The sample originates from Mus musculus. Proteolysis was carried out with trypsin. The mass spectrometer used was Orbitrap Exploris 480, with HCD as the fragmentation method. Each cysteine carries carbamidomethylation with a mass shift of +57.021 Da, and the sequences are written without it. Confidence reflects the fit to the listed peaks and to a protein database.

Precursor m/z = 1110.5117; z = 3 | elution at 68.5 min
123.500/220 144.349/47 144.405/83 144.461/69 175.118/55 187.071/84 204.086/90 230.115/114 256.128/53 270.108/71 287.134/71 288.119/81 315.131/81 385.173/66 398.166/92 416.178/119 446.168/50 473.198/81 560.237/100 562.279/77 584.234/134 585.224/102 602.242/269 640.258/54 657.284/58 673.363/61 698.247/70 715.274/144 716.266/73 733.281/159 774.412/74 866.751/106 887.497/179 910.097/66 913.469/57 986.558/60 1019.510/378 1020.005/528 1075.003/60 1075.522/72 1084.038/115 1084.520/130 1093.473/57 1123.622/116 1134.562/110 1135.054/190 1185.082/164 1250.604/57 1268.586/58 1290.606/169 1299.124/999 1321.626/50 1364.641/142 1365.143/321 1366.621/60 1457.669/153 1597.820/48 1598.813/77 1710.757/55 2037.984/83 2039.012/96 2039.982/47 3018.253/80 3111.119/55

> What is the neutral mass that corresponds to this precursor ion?
Computed: 3328.513 Da. Method: (m/z − 1.00728) × 3.

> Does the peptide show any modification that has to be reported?
None to report.

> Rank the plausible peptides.
DATQGEMPMTTEPDLDNCTVHVLTSQSPVR (99%)

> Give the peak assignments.
175.118 = y(1), 187.071 = b(2), 230.115 = TQ internal, 270.108 = b(3)-H2O, 287.134 = TQG internal, 288.119 = b(3), 315.131 = QGE internal, 398.166 = b(4)-H2O, 416.178 = b(4), 446.168 = QGEM internal, 473.198 = b(5), 560.237 = PMTTE internal, 584.234 = b(6)-H2O, 585.224 = b(6)-NH3, 602.242 = b(6), 673.363 = y(6), 715.274 = b(7)-H2O, 716.266 = b(7)-NH3, 733.281 = b(7), 774.412 = y(7), 887.497 = y(8), 913.469 = y(16)++, 986.558 = y(9), 1019.510 = y(18)++, 1020.005 = y(18)++ isotope, 1075.003 = y(19)-H2O++, 1075.522 = y(19)-NH3++, 1084.038 = y(19)++, 1123.622 = y(10), 1134.562 = y(20)++, 1185.082 = y(21)++, 1250.604 = y(22)++, 1290.606 = y(23)-NH3++, 1299.124 = y(23)++, 1364.641 = y(24)++, 1365.143 = y(24)++ isotope, 1457.669 = y(26)++, 1597.820 = y(14), 1598.813 = y(14) isotope, 2037.984 = y(18)